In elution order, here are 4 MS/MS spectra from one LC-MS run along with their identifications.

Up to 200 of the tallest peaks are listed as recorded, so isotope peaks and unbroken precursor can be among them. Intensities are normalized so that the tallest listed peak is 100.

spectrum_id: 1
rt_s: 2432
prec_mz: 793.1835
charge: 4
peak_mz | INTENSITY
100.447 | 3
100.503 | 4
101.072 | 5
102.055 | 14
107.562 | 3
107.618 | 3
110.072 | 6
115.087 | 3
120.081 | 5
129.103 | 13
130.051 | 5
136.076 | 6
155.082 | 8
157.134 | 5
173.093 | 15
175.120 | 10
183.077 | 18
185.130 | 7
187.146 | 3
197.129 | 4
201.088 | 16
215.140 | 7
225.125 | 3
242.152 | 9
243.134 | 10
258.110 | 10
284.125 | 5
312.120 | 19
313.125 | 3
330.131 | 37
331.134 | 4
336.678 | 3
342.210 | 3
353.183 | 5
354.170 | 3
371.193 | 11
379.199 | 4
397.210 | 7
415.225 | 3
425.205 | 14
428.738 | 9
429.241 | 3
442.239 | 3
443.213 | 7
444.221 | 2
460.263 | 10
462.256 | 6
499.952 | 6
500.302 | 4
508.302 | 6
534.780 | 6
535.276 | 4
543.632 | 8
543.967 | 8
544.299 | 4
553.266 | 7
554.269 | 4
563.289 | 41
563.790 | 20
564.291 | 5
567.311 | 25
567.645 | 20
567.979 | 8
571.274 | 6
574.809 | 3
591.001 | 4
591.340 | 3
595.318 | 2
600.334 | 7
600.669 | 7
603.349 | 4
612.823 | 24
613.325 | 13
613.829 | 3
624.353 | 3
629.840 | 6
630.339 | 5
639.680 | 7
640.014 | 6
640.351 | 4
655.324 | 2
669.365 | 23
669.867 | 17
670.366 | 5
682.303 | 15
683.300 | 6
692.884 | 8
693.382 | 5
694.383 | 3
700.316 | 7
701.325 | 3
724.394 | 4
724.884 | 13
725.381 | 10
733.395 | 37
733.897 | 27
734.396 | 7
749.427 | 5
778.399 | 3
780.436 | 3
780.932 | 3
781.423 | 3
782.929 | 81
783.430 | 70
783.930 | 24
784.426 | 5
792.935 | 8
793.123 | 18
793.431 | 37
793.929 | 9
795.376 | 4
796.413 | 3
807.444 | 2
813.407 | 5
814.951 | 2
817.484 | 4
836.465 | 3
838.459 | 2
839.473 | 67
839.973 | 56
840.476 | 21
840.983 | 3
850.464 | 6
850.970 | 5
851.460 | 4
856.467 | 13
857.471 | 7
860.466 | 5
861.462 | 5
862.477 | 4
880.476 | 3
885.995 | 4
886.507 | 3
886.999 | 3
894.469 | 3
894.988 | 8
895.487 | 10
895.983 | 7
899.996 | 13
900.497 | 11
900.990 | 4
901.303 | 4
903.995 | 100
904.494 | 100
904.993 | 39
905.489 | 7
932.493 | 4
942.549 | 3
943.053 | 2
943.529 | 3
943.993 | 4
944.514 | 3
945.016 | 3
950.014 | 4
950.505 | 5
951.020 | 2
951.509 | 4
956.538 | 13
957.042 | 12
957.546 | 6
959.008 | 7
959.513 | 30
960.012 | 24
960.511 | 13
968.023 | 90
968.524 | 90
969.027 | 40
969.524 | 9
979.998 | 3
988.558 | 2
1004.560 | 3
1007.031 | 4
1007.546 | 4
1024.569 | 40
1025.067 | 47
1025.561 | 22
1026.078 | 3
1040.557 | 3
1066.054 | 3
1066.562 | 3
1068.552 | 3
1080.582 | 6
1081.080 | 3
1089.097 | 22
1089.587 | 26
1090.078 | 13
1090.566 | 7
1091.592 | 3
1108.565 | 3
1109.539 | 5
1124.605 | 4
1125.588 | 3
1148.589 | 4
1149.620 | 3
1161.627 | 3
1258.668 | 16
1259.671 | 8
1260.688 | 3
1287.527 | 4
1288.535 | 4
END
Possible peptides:
1) VRLYRPFSVEHLMAVLPASADTITVLDR [0.90]
Molecular formula: C143H233N39O40S
Monoisotopic mass: 3168.7118 Da
Precursor error: -2.2 ppm
Explained intensity: 13%
Organism: Nitratidesulfovibrio vulgaris
Neutral mass: 3168.705 Da
Peak identities: y1+ (175.120); y5+ (603.349); y7+ (817.484); y11+ (1161.627); y12+ (1258.668); y12++ (629.840); b10++ (624.353); b11++ (692.884); b11+++ (462.256); b12++ (749.427); b12+++ (499.952); b13++ (814.951); b13+++ (543.632); b14++ (850.464); b14+++ (567.311); b15++ (899.996); b15+++ (600.334); b16++ (956.538); b23+++ (856.467); b2-NH3++ (120.081); imm. E (102.055); imm. H (110.072); imm. Y (136.076); b13+++ M+1 (543.967); b13+++ M+2 (544.299); b14+++ M+1 (567.645); b14+++ M+2 (567.979); b15+++ M+1 (600.669); y12++ M+1 (630.339); b11++ M+1 (693.382); b14++ M+1 (850.970); b15++ M+1 (900.497); b16++ M+1 (957.042); b16++ M+2 (957.546); y12+ M+1 (1259.671)
Probably mixed in: EAELQEIVQLVGPDALPDRER [z=3] - b2+ (201.088); b3+ (330.131); b4+ (443.213); y3+ (460.263); b5+ (571.274); b6+ (700.316); b7+ (813.407); y9+ (1068.552)

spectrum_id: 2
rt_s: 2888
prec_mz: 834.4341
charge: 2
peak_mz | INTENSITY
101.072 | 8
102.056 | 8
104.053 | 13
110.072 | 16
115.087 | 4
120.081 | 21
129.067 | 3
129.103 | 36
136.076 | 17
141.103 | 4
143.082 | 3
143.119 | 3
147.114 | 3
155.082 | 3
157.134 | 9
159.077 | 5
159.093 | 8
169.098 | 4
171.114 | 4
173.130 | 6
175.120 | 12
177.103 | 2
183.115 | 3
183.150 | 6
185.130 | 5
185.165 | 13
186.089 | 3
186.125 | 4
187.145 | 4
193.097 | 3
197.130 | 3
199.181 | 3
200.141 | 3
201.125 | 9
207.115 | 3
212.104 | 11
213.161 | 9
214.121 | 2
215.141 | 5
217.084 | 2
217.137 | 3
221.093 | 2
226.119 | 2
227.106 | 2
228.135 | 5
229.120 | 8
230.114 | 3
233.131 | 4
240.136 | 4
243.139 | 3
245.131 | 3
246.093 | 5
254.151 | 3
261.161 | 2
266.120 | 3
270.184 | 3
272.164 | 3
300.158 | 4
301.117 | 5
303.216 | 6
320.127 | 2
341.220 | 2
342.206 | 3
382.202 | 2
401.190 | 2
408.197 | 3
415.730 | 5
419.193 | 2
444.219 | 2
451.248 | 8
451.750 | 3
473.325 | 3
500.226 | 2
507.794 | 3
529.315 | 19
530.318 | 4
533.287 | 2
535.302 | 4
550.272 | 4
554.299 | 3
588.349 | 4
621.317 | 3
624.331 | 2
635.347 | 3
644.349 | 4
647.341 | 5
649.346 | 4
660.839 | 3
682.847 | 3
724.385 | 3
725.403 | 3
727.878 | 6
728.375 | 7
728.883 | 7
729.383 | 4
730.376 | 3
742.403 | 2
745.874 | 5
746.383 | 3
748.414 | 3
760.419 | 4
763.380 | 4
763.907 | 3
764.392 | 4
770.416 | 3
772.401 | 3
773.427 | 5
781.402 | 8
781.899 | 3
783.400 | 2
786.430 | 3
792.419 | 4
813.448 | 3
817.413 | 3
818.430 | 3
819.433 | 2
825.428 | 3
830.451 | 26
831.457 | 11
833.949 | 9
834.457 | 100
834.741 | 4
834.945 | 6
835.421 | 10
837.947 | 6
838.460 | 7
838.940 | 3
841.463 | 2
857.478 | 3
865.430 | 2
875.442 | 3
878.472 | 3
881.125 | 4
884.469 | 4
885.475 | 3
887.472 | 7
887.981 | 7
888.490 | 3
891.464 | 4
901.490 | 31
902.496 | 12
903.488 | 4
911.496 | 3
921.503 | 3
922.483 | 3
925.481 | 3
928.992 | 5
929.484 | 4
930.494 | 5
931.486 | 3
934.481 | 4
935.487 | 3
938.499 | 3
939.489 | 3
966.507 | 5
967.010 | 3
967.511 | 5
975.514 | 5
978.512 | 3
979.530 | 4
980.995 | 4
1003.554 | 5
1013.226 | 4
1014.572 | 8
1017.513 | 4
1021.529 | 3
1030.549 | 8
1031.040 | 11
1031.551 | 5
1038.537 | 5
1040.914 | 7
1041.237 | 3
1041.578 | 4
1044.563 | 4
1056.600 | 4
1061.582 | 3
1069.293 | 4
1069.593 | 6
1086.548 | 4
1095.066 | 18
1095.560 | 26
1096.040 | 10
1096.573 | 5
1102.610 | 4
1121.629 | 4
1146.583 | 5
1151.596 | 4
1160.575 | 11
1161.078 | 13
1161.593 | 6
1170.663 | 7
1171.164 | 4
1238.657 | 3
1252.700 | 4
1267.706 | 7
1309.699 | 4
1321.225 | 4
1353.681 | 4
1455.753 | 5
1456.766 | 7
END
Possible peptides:
1) MNISALFMIGGDGTLK [0.90]
Molecular formula: C73H122N18O22S2
Monoisotopic mass: 1666.8422 Da
Precursor error: +6.8 ppm
Explained intensity: 9%
Organism: Nitratidesulfovibrio vulgaris
Neutral mass: 1666.854 Da
Peak identities: y1+ (147.114); y7+ (647.341); y8+ (760.419); y9+ (891.464); y10+ (1038.537); y13+ (1309.699); b2+ (246.093); b9+ (1021.529); y1-H2O+ (129.103); b5-NH3+ (500.226); prec-H2O++ (825.428); imm. M (104.053); imm. F (120.081)
Probably mixed in: EVVEDVLREFHHALVTGQEMIAGGQDAVKR [z=4] - y1+ (175.120); b2+ (229.120); y2+ (303.216); y4+ (473.325); y5+ (588.349); y7+ (773.427); y8+ (830.451); y9+ (901.490); y10+ (1014.572)

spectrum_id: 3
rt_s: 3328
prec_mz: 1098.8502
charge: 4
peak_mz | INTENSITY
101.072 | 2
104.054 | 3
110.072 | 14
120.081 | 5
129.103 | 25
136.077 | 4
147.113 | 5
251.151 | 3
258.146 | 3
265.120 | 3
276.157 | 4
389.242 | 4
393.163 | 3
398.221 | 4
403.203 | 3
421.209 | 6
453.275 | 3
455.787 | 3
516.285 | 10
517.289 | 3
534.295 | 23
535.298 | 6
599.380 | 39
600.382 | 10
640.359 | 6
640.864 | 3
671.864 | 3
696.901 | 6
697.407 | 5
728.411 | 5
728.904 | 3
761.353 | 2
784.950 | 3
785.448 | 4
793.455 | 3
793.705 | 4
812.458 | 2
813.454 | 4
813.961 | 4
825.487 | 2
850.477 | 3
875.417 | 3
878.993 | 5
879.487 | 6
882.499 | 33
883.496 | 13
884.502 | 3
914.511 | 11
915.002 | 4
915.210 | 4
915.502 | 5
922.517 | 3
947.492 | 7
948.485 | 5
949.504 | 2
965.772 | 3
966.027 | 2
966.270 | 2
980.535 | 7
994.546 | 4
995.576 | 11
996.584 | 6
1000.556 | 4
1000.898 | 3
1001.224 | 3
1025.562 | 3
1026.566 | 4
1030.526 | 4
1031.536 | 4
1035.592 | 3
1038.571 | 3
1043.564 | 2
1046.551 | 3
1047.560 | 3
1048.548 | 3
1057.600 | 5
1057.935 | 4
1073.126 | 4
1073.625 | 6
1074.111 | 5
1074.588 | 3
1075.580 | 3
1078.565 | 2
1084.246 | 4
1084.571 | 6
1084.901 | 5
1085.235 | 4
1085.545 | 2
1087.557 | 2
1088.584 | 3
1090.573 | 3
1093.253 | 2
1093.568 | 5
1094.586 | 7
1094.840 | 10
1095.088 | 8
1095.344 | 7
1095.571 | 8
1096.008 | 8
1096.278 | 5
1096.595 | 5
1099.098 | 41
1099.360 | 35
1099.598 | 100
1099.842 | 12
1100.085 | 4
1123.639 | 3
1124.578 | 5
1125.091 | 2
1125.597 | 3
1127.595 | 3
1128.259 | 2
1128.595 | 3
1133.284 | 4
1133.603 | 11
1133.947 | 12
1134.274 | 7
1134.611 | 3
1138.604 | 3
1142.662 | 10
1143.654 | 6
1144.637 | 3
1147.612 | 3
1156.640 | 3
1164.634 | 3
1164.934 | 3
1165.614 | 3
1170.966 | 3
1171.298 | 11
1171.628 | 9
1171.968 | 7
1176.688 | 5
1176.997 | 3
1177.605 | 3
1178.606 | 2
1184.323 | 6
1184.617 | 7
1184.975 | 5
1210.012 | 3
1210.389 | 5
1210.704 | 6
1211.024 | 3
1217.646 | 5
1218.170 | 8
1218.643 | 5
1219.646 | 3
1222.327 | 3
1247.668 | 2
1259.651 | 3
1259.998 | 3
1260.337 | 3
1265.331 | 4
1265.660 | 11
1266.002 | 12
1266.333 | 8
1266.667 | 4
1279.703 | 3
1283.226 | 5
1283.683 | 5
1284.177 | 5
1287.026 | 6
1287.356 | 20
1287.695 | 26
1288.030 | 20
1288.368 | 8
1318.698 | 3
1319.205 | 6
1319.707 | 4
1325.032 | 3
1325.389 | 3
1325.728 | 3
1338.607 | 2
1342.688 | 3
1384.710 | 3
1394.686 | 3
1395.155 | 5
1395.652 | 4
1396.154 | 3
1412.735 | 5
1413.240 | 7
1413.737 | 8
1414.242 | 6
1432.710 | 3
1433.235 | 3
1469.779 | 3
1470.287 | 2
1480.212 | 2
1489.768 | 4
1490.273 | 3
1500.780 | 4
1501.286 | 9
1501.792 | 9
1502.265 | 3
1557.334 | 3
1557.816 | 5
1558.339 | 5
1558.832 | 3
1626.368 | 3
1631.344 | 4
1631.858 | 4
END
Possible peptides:
1) EYKLPVIHYAQLLGMAMGMTPKEVALDLHFIPADPLLEK [0.90]
Molecular formula: C204H323N47O54S3
Monoisotopic mass: 4391.3136 Da
Precursor error: +13.2 ppm
Explained intensity: 49%
Organism: Methanococcus maripaludis
Neutral mass: 4391.372 Da
Peak identities: y1+ (147.113); y2+ (276.157); y3+ (389.242); y5+ (599.380); y7+ (785.448); y8+ (882.499); y9+ (995.576); y10+ (1142.662); y11+ (1279.703); y11++ (640.359); y12++ (696.901); y19++ (1073.126); y20++ (1123.639); y22++ (1217.646); y24++ (1318.698); y24+++ (879.487); y26++ (1412.735); y35+++ (1287.026); b3+ (421.209); b4+ (534.295); b11++ (671.864); b12++ (728.411); b13++ (784.950); b14++ (813.454); b15++ (878.993); b16++ (914.511); b20++ (1124.578); b27++ (1500.780); b28++ (1557.334); b28+++ (1038.571); b29+++ (1084.246); b31+++ (1170.966); b34+++ (1265.331); y1-H2O+ (129.103); y2-H2O+ (258.146); b3-H2O+ (403.203); b4-H2O+ (516.285); b7-H2O+ (825.487); b24-NH3++ (1342.688); a2+ (265.120); prec-NH3++++ (1094.586); int(IH) (251.151); int(LHF) (398.221); int(PLLE) (453.275); imm. Q (101.072); imm. M (104.054); imm. H (110.072); imm. F (120.081); imm. Y (136.077); b4-H2O+ M+1 (517.289); b4+ M+1 (535.298); y5+ M+1 (600.382); y11++ M+1 (640.864); y12++ M+1 (697.407); b14++ M+1 (813.961); y8+ M+1 (883.496); y8+ M+2 (884.502); y9+ M+1 (996.584); y19++ M+1 (1073.625); b29+++ M+1 (1084.571); b29+++ M+2 (1084.901); b29+++ M+3 (1085.235); prec-NH3++++ M+1 (1094.840); prec-NH3++++ M+2 (1095.088); prec-NH3++++ M+3 (1095.344); b31+++ M+1 (1171.298); b31+++ M+2 (1171.628); b31+++ M+3 (1171.968); b34+++ M+1 (1265.660); b34+++ M+2 (1266.002); b34+++ M+3 (1266.333); y35+++ M+1 (1287.356); y35+++ M+2 (1287.695); y35+++ M+3 (1288.030); y24++ M+1 (1319.205); y24++ M+2 (1319.707); y26++ M+1 (1413.240); y26++ M+2 (1413.737); y26++ M+3 (1414.242); b27++ M+1 (1501.286); b27++ M+2 (1501.792)

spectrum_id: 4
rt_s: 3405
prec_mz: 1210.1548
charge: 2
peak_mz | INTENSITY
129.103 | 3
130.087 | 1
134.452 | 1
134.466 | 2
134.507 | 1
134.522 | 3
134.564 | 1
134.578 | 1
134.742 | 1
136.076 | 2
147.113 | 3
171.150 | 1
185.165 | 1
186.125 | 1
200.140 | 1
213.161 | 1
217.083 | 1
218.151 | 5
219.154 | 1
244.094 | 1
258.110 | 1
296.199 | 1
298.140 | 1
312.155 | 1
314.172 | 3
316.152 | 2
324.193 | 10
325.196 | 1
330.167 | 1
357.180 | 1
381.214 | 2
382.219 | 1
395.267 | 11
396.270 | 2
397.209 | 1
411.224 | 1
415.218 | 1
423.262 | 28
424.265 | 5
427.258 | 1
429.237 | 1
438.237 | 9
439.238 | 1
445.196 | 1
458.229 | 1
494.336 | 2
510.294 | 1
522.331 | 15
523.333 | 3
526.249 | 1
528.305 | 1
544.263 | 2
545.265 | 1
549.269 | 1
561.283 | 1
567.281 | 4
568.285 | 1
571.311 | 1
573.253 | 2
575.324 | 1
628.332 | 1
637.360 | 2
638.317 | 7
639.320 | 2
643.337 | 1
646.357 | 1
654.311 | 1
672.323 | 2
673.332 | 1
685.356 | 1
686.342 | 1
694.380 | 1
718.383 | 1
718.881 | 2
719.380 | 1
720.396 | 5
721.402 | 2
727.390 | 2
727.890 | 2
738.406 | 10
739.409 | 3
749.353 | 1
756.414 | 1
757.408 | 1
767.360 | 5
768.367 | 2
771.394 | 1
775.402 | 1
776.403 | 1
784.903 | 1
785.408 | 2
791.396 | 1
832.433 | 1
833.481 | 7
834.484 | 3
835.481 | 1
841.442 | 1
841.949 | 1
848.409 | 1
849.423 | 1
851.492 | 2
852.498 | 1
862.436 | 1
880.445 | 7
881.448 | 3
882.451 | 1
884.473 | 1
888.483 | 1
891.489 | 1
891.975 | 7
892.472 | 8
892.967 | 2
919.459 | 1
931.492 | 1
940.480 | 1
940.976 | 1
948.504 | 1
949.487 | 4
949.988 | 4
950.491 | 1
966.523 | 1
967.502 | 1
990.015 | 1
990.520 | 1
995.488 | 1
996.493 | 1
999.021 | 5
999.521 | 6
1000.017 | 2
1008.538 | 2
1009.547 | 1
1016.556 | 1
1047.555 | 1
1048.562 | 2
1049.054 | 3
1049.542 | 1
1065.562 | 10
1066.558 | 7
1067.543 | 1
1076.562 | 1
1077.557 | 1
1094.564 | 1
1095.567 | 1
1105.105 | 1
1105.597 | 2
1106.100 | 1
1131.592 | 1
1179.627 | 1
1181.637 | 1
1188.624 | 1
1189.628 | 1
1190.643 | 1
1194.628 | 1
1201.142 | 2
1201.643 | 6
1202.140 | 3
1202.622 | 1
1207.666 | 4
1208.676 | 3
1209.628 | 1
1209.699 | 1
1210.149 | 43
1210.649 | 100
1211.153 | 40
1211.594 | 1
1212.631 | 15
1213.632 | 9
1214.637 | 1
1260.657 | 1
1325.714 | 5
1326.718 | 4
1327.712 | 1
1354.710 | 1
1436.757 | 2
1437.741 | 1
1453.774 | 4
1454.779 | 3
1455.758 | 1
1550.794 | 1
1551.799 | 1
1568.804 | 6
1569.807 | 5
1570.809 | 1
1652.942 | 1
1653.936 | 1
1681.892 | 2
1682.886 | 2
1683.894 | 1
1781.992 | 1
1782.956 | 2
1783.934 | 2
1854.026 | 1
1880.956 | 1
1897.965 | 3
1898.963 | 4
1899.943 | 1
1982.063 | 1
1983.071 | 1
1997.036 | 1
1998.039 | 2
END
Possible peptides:
1) [-17.0265]-QVLVVDTLDQIFGKLEAEGYAK [0.99]
Molecular formula: C111H175N25O35
Monoisotopic mass: 2418.2682 Da
Precursor error: +11.1 ppm
Explained intensity: 91%
Organism: Methanococcus maripaludis
Neutral mass: 2418.295 Da
Peak identities: y1+ (147.113); y2+ (218.151); y3+ (381.214); y4+ (438.237); y5+ (567.281); y6+ (638.317); y7+ (767.360); y8+ (880.445); y9+ (1008.538); y10+ (1065.562); y11+ (1212.631); y12+ (1325.714); y13+ (1453.774); y13++ (727.390); y14+ (1568.804); y14++ (784.903); y15+ (1681.892); y15++ (841.442); y16++ (891.975); y17+ (1897.965); y17++ (949.487); y18+ (1997.036); y18++ (999.021); y19++ (1048.562); y20++ (1105.105); b3+ (324.193); b4+ (423.262); b5+ (522.331); b6+ (637.360); b7+ (738.406); b8+ (851.492); b9+ (966.523); b11+ (1207.666); b15+ (1652.942); b16+ (1781.992); b16++ (891.489); b18+ (1982.063); y1-H2O+ (129.103); y1-NH3+ (130.087); y2-H2O+ (200.140); y5-H2O+ (549.269); y7-H2O+ (749.353); y8-H2O+ (862.436); y10-H2O+ (1047.555); y11-H2O+ (1194.628); y13-NH3+ (1436.757); y13-H2O++ (718.383); y13-NH3++ (718.881); y14-H2O+ (1550.794); y15-H2O++ (832.433); y17-H2O++ (940.480); y17-NH3++ (940.976); y18-H2O++ (990.015); b7-H2O+ (720.396); b8-H2O+ (833.481); b9-H2O+ (948.504); b10-H2O+ (1076.562); a3+ (296.199); a4+ (395.267); a5+ (494.336); prec-H2O++ (1201.142); prec-NH3++ (1201.643); prec++ (1210.149); int(VL-CO) (185.165); int(GK) (186.125); int(VL) (213.161); int(DT) (217.083); int(DQ) (244.094); int(AEG) (258.110); int(VDT-H2O) (298.140); int(DTL-H2O) (312.155); int(VVD) (314.172); int(VDT) (316.152); int(DTL) (330.167); int(LDQ) (357.180); int(VVDT) (415.218); int(LVVD) (427.258); int(VDTL) (429.237); int(DTLD) (445.196); int(TLDQ) (458.229); imm. Y (136.076); y2+ M+1 (219.154); b3+ M+1 (325.196); y3+ M+1 (382.219); a4+ M+1 (396.270); b4+ M+1 (424.265); y4+ M+1 (439.238); b5+ M+1 (523.333); y5+ M+1 (568.285); y6+ M+1 (639.320); y13-NH3++ M+1 (719.380); b7-H2O+ M+1 (721.402); y13++ M+1 (727.890); b7+ M+1 (739.409); y7+ M+1 (768.367); y14++ M+1 (785.408); b8-H2O+ M+1 (834.484); b8-H2O+ M+2 (835.481); y15++ M+1 (841.949); b8+ M+1 (852.498); y8+ M+1 (881.448); y8+ M+2 (882.451); y16++ M+1 (892.472); y16++ M+2 (892.967); y17++ M+1 (949.988); y17++ M+2 (950.491); y18-H2O++ M+1 (990.520); y18++ M+1 (999.521); y18++ M+2 (1000.017); y9+ M+1 (1009.547); y19++ M+1 (1049.054); y10+ M+1 (1066.558); b10-H2O+ M+1 (1077.557); prec-NH3++ M+1 (1202.140); b11+ M+1 (1208.676); prec++ M+1 (1210.649); prec++ M+2 (1211.153); y11+ M+1 (1213.632); y11+ M+2 (1214.637); y12+ M+1 (1326.718); y12+ M+2 (1327.712); y13+ M+1 (1454.779); y14-H2O+ M+1 (1551.799); y14+ M+1 (1569.807); y14+ M+2 (1570.809); b15+ M+1 (1653.936); y15+ M+1 (1682.886); y15+ M+2 (1683.894); y17+ M+1 (1898.963); b18+ M+1 (1983.071); y18+ M+1 (1998.039)

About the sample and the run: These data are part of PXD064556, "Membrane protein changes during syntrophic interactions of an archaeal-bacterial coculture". Organisms in this study: Nitratidesulfovibrio vulgaris str. Hildenborough and Methanococcus maripaludis S2. The enzyme used for digestion was trypsin. The spectra come from Orbitrap Exploris 480, and fragmentation was by HCD.